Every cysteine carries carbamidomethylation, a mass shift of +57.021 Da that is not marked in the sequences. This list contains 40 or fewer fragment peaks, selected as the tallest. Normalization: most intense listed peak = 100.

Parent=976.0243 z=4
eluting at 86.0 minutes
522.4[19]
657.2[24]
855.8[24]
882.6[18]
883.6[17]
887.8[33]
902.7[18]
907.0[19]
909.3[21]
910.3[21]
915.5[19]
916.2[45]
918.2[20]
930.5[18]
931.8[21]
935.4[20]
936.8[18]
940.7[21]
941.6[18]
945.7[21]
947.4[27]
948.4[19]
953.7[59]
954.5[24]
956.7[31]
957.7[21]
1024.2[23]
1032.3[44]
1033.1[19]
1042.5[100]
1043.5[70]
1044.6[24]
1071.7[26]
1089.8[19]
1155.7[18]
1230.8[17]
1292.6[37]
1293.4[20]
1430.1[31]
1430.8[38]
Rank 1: LPAVGGNEGVGQVIAVGSSVSALKPGDWVIPANAGLGTWR isolated at M+1, probability 25%; or LPAVGGN[Deamidated]EGVGQVIAVGSSVSALKPGDWVIPANAGLGTWR, probability 15%; or LPAVGGNEGVGQ[Deamidated]VIAVGSSVSALKPGDWVIPANAGLGTWR, probability 5%
Precursor neutral mass: 3900.068 Da (M+1 peak)
Peak labels for the leading candidate: 1042.5 = y10+, 1043.5 = y10+ isotope, 1032.3 = b23++, 887.8 = b20-H2O++, 1430.1 = b30++, 855.8 = y16++, 945.7 = y9+, 1155.7 = y11+, 1230.8 = b27++ or y38+++

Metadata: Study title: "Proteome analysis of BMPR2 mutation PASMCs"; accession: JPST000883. Origin (species): Mus musculus. Sample conditions: material: pulmonary artery smooth muscle cells; genotype: BMPR2 mutant, PERK conditional knockout; treatment: hypoxia. Cleavage enzyme: trypsin. Measured on Orbitrap Fusion ETD. Low-resolution MS/MS; allow 0.5 m/z on fragment masses.